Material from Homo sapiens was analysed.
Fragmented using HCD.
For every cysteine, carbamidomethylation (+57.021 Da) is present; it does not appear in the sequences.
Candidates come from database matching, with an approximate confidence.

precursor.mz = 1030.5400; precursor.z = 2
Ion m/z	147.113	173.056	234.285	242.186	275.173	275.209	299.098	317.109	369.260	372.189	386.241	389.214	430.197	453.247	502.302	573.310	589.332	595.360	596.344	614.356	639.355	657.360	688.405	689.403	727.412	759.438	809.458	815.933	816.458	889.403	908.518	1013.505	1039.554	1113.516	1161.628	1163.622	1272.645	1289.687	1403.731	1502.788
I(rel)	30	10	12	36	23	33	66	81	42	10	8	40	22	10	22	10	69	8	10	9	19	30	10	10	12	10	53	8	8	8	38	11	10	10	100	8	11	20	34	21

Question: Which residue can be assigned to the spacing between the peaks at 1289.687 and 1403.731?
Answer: The gap equals 114.044 and corresponds to asparagine (N), which has a residue mass of 114.043.

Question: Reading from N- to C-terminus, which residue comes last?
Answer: Lysine [K].

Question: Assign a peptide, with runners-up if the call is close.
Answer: [+43.0058]-ESGLKVNQPASFAVSLNGAK
Confidence: very strong, 99%
Next best: none

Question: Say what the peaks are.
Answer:
y1	147.113
y3	275.173
y4	389.214
y5	502.302
y6	589.332
y7	688.405
y8	759.438
y12	1161.628
y13	1289.687
y14	1403.731
y15	1502.788
b1	173.056
b3	317.109
b4	430.197
b6	657.360
y4-NH3	372.189
y13-NH3	1272.645
b3-H2O	299.098
b6-H2O	639.355
int(LK)	242.186
int(SGLK)	386.241

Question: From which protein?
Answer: Filamin-A (FLNA, P21333), residues 2342 to 2361.

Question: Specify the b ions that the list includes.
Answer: b1, b3, b4 and b6.

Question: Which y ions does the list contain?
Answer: y1, y3, y4, y5, y6, y7, y8, y12, y13, y14 and y15.